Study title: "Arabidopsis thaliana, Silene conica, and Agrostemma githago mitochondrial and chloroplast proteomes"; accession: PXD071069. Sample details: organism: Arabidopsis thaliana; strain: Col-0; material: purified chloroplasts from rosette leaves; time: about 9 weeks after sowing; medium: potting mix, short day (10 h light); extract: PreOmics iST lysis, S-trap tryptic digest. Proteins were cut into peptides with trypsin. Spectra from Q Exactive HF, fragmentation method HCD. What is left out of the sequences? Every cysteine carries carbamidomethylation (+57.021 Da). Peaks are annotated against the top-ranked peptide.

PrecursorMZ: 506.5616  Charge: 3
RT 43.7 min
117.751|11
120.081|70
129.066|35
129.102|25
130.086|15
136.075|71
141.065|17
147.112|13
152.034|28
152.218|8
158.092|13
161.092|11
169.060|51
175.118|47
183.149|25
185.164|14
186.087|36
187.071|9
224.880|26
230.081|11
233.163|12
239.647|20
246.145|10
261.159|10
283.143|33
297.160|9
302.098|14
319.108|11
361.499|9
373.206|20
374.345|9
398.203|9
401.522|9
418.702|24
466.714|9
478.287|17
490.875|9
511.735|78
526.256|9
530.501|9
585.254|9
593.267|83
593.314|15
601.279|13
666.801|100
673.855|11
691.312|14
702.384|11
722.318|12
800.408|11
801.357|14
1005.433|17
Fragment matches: 175.118 y(1) | 478.287 y(3) | 239.647 y(3)^2 | 593.314 y(4) | 297.160 y(4)^2 | 418.702 y(6)^2 | 511.735 y(8)^2 | 593.267 y(9)^2 | 666.801 y(10)^2 | 186.087 b(2) | 691.312 y(5)-17 | 1005.433 y(8)-17 | 722.318 y(11)-17^2 | 169.060 b(2)-17 | 158.092 a(2) | 187.071 internal GE | 120.081 imm F | 136.075 imm Y
Leading candidate: GQFYGEQDDFRR
ID confidence: 99%
Mods: none; Monoisotopic mass: 1516.6695 Da; Error: -4.3 ppm; Explained intensity: 58%; Neutral mass: 1516.663 Da; Residues whose order the peaks leave open: G1-Q2, G5-E6, Q7-D8, F10-R11